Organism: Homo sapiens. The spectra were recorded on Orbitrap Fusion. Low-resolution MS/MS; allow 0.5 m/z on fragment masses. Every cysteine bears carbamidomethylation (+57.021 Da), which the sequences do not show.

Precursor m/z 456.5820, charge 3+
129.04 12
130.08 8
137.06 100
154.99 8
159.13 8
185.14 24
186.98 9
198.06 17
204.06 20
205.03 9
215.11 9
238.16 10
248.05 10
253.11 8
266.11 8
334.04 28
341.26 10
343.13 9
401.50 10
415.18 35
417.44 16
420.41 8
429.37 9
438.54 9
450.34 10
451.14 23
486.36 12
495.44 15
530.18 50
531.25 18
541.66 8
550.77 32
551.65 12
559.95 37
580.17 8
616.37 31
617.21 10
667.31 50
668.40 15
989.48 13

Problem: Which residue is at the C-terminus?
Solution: R, that is, arginine.

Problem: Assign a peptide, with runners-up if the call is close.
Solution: K(+8)IEGEK(+8)HDMVR(+10)
Estimated confidence: confident, 99%
Lower-ranked matches: none close

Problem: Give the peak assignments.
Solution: y1 = 185.14 | y5^2+ = 334.04 | y3 = 415.18 | y8-H2O^2+ = 486.36 | y8^2+ = 495.44 | y4 = 530.18 | y4 M+1 = 531.25 | y9-H2O^2+ = 550.77 | y9^2+ = 559.95 | y10^2+ = 616.37 | y5 = 667.31 | y5 M+1 = 668.40 | y8 = 989.48

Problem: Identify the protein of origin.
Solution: Beta-catenin-like protein 1 (CTNNBL1, Q8WYA6), residues 458 to 468.

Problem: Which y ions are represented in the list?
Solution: y1, y3, y4, y5, y8, y9 and y10.